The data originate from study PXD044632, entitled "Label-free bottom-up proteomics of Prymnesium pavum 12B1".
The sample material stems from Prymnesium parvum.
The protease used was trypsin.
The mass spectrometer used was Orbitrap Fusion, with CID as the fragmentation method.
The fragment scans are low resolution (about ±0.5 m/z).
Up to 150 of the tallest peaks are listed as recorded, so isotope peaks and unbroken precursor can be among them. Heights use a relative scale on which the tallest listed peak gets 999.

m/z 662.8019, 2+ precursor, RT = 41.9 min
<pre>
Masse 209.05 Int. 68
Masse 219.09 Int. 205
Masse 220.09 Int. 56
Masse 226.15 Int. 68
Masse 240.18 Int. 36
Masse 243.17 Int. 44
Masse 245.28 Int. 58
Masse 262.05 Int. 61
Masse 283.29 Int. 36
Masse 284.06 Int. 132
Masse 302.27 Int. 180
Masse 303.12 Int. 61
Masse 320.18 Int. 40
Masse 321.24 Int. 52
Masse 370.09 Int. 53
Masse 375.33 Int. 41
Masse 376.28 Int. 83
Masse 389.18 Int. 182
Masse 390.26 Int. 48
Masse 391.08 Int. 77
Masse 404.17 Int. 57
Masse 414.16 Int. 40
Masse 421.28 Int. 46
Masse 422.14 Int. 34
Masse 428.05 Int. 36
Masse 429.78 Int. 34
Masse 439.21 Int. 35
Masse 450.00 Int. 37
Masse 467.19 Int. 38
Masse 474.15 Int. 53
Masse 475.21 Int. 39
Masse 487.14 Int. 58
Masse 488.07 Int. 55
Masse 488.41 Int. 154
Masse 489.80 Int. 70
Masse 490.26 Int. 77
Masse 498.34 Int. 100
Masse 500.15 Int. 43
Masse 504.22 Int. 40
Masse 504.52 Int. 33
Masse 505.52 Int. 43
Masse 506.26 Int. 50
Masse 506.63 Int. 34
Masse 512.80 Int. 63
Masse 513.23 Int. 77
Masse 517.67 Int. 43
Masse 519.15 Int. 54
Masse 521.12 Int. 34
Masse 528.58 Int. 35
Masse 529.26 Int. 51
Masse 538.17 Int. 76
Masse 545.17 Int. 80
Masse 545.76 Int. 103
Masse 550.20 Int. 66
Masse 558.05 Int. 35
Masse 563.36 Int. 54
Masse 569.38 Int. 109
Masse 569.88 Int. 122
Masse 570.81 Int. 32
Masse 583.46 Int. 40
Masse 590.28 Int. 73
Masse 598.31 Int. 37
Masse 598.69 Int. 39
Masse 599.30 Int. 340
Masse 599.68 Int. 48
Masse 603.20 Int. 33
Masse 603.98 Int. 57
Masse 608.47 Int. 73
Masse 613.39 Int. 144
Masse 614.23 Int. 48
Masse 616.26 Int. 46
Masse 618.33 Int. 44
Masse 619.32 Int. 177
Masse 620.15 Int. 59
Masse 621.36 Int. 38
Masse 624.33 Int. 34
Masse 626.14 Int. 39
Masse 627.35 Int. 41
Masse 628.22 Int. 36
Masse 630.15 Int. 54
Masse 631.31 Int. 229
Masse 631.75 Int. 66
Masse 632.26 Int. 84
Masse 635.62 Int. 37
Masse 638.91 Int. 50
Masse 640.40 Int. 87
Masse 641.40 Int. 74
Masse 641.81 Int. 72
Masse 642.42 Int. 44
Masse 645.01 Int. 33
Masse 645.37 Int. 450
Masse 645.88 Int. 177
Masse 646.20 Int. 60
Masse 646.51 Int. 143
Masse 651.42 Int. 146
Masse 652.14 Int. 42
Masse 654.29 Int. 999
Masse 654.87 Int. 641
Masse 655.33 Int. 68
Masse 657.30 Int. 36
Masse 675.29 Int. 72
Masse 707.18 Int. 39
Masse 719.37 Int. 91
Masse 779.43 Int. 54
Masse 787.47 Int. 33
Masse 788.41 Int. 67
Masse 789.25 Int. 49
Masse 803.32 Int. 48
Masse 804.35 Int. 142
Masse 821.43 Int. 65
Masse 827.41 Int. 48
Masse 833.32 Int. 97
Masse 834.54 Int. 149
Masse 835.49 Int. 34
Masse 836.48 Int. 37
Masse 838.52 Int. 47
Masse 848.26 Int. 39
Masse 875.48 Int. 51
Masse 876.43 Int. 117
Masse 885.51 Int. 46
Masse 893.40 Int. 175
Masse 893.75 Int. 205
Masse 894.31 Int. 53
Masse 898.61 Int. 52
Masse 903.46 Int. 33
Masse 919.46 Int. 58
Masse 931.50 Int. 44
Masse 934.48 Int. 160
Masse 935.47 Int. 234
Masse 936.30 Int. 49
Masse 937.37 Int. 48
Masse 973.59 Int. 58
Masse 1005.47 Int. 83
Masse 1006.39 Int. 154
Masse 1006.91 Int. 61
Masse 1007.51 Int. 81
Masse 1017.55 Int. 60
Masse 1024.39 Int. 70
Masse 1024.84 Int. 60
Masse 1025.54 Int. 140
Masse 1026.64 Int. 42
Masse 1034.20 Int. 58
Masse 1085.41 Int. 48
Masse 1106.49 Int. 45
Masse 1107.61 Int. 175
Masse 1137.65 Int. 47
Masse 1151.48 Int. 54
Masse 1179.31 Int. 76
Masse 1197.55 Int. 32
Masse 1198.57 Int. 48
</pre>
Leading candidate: M[+15.9949]ATATDVDEISR (99%)
Modified residues: oxidation on M1
Theoretical neutral mass: 1323.5976 Da
Mass error: -6.3 ppm
Cleavages seen: 7 of 11
Order taken from the database: M1-A2, D6-V7, I10-R12
Fragment matches:
654.29,precursor-H2O(2+)
219.09,b2
302.27,b3-H2O
619.32,y5
934.48,y8
833.32,y7
1005.47,y9
391.08,b4
821.43,b8
620.15,y5 13C
474.15,b5-H2O
803.32,b8-H2O
1106.49,y10
375.33,y3
320.18,b3
504.22,y4